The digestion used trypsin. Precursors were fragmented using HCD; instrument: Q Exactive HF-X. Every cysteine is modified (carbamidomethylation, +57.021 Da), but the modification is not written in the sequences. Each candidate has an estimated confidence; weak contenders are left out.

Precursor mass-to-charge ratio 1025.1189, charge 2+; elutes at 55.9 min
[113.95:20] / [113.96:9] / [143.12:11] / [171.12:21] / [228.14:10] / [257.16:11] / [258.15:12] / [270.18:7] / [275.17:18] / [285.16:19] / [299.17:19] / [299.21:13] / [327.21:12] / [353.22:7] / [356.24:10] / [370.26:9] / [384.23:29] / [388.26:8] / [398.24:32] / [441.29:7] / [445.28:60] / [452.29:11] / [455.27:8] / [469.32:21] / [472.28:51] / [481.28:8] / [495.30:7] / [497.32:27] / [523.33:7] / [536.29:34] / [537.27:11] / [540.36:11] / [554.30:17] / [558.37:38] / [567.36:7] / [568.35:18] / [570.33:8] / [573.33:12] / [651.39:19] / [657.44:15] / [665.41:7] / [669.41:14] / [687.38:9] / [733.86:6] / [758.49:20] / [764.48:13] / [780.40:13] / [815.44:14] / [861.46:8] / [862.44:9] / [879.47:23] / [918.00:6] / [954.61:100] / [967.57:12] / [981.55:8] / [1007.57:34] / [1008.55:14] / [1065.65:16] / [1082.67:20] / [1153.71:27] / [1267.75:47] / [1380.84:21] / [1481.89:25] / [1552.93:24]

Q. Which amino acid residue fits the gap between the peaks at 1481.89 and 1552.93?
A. Gap 71.04: alanine (A), residue mass 71.04.

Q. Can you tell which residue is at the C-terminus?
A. It is lysine (K).

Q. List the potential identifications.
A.
* AVVGGIATLNAQPVTVIGIQK | 99%

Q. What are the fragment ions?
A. a2 (143.12), b2 (171.12), int LN (228.14), y2-H2O (257.16), y2-NH3 (258.15), b3 (270.18), y2 (275.17), int LNA (299.17), a4 (299.21), b4 (327.21), b5 (384.23), y3 (388.26), y4 (445.28), a6 (469.32), b6 (497.32), a7 (540.36), y5 (558.37), int PVTVIG (567.36), b7 (568.35), b8-H2O (651.39), y6 (657.44), b8 (669.41), y7 (758.49), b9-H2O (764.48), y9 (954.61), b11 (967.57), y10-NH3 (1065.65), y10 (1082.67), y11 (1153.71), y12 (1267.75), y13 (1380.84), y14 (1481.89), y15 (1552.93)